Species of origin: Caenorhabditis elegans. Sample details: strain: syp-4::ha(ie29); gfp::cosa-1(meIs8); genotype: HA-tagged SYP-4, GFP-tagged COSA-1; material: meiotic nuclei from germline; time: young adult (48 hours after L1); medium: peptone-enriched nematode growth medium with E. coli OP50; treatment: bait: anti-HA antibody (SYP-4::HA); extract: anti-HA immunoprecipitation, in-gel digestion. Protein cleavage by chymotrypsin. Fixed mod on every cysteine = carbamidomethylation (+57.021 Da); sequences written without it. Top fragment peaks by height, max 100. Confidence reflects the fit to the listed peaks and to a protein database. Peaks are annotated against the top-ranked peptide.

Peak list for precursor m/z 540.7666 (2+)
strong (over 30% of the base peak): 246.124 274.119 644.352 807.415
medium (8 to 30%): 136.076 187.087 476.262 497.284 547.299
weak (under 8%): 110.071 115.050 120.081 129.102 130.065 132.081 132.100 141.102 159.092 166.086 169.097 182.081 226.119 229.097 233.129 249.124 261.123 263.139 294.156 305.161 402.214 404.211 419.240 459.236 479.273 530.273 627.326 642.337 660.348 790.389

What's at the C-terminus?
That is phenylalanine (F).

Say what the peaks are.
166.09: y1, 419.24: y3, 476.26: y4, 547.30: y5, 644.35: y6, 807.42: y7, 404.21: y7^2, 274.12: b2, 305.16: y2-NH3, 402.21: y3-NH3, 459.24: y4-NH3, 530.27: y5-NH3, 627.33: y6-NH3, 790.39: y7-NH3, 246.12: a2, 141.10: int PA-CO, 169.10: int PA, 226.12: int PAG, 233.13: int YP-CO, 261.12: int YP, 479.27: int PAGPR, 120.08: Imm-F, 136.08: Imm-Y, 159.09: Imm-W

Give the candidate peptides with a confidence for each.
SWYPAGPRF
ID confidence: 0.99
Runners-up: none close

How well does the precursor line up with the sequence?
A theoretical m/z of 540.7667 puts the error at -0.2 ppm.